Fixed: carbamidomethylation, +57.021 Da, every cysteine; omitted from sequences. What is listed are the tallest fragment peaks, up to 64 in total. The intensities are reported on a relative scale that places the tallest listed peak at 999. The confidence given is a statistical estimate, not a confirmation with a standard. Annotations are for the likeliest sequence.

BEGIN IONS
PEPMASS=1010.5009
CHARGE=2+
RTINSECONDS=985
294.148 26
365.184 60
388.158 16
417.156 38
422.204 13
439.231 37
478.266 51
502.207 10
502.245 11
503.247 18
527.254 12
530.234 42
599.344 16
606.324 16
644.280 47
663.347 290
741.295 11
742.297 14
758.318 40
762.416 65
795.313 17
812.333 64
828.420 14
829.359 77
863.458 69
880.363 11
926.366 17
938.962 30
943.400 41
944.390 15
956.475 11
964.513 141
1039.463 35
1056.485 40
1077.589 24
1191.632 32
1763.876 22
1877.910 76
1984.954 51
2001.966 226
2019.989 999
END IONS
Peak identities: y2 +M[Oxidation]K at 294.148, y3 +A at 365.184, y4 +L at 478.266, y5 +Q at 606.324, y6 +G at 663.347, y7 +V at 762.416, y8 +T at 863.458, y9 +T at 964.513, y10 +I at 1077.589, y11 +N at 1191.632, y16 at 1763.876, y17 +N at 1877.910, b4 at 417.156, b5 +L at 530.234, b6 +N at 644.280, b7 +N at 758.318, b8 +A at 829.359, b9 +N at 943.400, b10 +I at 1056.485, b7-NH3 at 741.295, b8-NH3 at 812.333, b9-NH3 at 926.366, b10-NH3 at 1039.463, a5 at 502.245, p at 2019.989, internal NCLN at 502.207
Proposed peptide: AANCLNNANITTVGQLAM[Oxidation]K
Match confidence: 99%
Modifications: oxidation on M18 | Explained intensity: 82% | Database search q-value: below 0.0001 | From protein: DNA-directed RNA polymerase subunit alpha (rpoA, B2UL53) | Protein positions: 283-301

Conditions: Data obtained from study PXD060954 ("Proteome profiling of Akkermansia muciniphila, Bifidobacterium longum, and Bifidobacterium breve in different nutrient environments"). The sample derives from Akkermansia muciniphila ATCC BAA-835. Sample conditions: strain: ATCC BAA-835; treatment: monoculture; medium: BHI base medium; material: cell pellet; time: 24 h. The proteins underwent trypsin digestion. Tandem mass spectra were obtained on timsTOF Pro.